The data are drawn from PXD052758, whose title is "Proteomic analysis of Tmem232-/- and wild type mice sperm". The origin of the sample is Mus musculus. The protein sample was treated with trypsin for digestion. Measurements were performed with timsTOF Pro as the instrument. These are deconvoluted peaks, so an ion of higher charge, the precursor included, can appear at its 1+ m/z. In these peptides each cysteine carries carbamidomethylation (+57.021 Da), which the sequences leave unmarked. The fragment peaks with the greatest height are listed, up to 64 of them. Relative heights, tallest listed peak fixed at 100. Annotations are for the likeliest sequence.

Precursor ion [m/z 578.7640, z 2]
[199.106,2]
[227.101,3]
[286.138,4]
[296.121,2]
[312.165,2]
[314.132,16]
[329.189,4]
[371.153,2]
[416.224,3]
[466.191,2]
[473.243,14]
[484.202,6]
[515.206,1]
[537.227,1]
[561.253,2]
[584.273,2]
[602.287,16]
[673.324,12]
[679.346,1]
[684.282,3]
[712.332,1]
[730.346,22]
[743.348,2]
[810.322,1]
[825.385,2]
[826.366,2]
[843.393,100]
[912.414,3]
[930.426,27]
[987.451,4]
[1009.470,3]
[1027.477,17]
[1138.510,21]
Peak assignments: none
Best match: none found
Neutral mass: 1155.513 Da